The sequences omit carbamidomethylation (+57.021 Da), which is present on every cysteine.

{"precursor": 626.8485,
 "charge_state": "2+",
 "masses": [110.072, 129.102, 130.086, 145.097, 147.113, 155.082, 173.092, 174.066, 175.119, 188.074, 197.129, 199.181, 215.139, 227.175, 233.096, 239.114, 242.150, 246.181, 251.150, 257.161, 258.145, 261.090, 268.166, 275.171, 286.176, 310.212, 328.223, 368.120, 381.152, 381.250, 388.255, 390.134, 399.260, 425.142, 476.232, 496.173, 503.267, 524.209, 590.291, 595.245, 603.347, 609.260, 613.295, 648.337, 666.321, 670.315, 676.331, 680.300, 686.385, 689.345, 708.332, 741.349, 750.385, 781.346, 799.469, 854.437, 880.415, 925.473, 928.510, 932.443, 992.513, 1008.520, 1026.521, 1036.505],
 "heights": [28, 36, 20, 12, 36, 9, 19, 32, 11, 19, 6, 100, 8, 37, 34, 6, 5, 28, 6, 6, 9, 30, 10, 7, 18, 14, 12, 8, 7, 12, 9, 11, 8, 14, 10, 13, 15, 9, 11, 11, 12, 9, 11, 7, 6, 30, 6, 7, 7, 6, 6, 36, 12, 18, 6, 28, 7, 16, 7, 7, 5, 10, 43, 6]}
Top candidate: LITALAGHDDVK (99%)
PTMs: none
Formula: C55H93N15O18
Theoretical neutral mass: 1251.6823 Da
Precursor error: +0.1 ppm
Intensity explained: 63%
Cleavages seen: 9 of 11
Neutral mass: 1251.682 Da
Stretches of unproven order: none
Peak identities: y1 at 147.113 | y2 at 246.181 | y4 at 476.232 | y5 at 613.295 | y6 at 670.315 | y7 at 741.349 | y8 at 854.437 | y9 at 925.473 | y10 at 1026.521 | b2 at 227.175 | b3 at 328.223 | b4 at 399.260 | y1-18 at 129.102 | y1-17 at 130.086 | y10-18 at 1008.520 | b3-18 at 310.212 | b4-18 at 381.250 | a2 at 199.181 | int TA-28 at 145.097 | int TA-18 at 155.082 | int TA at 173.092 | int IT-18 at 197.129 | int IT at 215.139 | int LAG at 242.150 | int ITA-18 at 268.166 | int ITA at 286.176 | int HDD at 368.120 | int AGHD at 381.152 | int GHDD at 425.142 | H immonium at 110.072

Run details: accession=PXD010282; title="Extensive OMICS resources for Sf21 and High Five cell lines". The study covers Spodoptera frugiperda and Trichoplusia ni. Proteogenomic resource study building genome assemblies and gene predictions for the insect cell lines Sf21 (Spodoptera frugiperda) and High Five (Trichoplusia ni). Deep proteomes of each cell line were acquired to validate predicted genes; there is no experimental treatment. Recorded for this sample: strain: Sf21; material: cells; extract: tryptic peptides, high pH reversed-phase prefractionated; method: MaxQuant Andromeda peak list, HCD FTMS. Proteolysis was carried out with trypsin. Where isotope peaks gave a fragment's charge, it was converted to its singly charged m/z.